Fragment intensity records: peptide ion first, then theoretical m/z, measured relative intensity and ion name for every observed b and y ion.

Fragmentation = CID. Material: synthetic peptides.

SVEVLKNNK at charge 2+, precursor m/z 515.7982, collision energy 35
147.113 2 y1
187.108 44 b2
252.150 2 y4(2+)
261.156 15 y2
316.150 46 b3
358.227 14 y6(2+)
375.199 38 y3
415.219 44 b4
422.748 91 y7(2+)
472.282 40 y8(2+)
503.294 72 y4
528.303 18 b5
616.378 88 y5
656.398 11 b6
715.446 74 y6
770.441 24 b7
844.489 100 y7
884.484 23 b8
943.557 1 y8

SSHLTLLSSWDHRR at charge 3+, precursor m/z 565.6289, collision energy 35
166.114 1 y2(2+)
175.071 4 b2
175.119 4 y1
213.111 1 b4(2+)
234.643 21 y3(2+)
263.635 1 b5(2+)
292.157 1 y4(2+)
312.130 16 b3
320.177 1 b6(2+)
331.220 1 y2
385.196 1 y5(2+)
420.235 1 b8(2+)
425.214 10 b4
428.712 3 y6(2+)
463.751 3 b9(2+)
468.279 7 y3
472.228 7 y7(2+)
526.262 5 b5
528.770 9 y8(2+)
556.790 18 b10(2+)
583.306 1 y4
585.312 13 y9(2+)
614.304 1 b11(2+)
635.836 56 y10(2+)
639.346 3 b6
682.833 1 b12(2+)
692.378 100 y11(2+)
752.430 12 b7
760.884 31 b13(2+)
760.908 31 y12(2+)
769.385 2 y5
804.424 3 y13(2+)
839.462 1 b8
856.417 1 y6
926.494 1 b9
943.449 1 y7
1056.533 1 y8
1112.573 1 b10
1227.600 5 b11

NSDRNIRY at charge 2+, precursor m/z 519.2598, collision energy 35
182.081 12 y1
202.082 3 b2
237.109 1 b4(2+)
283.158 1 y4(2+)
294.130 1 b5(2+)
317.109 1 b3
338.182 9 y2
350.672 2 b6(2+)
361.209 100 y5(2+)
418.722 55 y6(2+)
428.723 69 b7(2+)
451.266 7 y3
462.238 14 y7(2+)
473.210 7 b4
565.309 10 y4
587.253 4 b5
700.337 10 b6
721.410 1 y5
836.437 1 y6
856.438 4 b7

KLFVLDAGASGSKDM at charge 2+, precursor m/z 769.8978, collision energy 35
242.186 3 b2
265.085 2 y2
348.155 1 y7(2+)
389.255 4 b3
393.180 5 y3
394.239 1 b7(2+)
412.184 1 y9(2+)
458.269 1 b9(2+)
480.212 3 y4
488.323 14 b4
526.240 1 y11(2+)
530.295 2 b11(2+)
537.234 6 y5
601.407 21 b5
624.266 15 y6
637.859 3 b13(2+)
649.308 1 y13(2+)
695.303 100 y7
695.372 100 b14(2+)
716.434 43 b6
752.324 31 y8
787.471 13 b7
823.361 50 y9
844.493 5 b8
915.530 17 b9
938.388 32 y10
1002.562 10 b10
1051.472 34 y11
1059.583 5 b11
1146.615 17 b12
1150.541 16 y12
1274.710 5 b13
1297.609 30 y13
1389.737 1 b14
1410.693 16 y14

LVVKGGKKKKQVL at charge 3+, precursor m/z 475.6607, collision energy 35
132.102 1 y1
213.160 6 b2
231.170 1 y2
244.166 1 y4(2+)
308.213 1 y5(2+)
312.228 1 b3
359.229 1 y3
372.261 4 y6(2+)
405.782 3 b8(2+)
436.308 1 y7(2+)
440.323 1 b4
464.819 1 y8(2+)
469.829 7 b9(2+)
487.324 1 y4
493.329 7 y9(2+)
497.345 1 b5
533.877 1 b10(2+)
554.366 1 b6
557.377 9 y10(2+)
597.906 13 b11(2+)
606.911 100 y11(2+)
615.419 3 y5
647.440 12 b12(2+)
656.445 11 y12(2+)
682.461 2 b7
743.514 1 y6
810.556 1 b8
871.609 1 y7
928.630 1 y8
938.651 1 b9
985.652 1 y9
1066.746 1 b10
1113.747 1 y10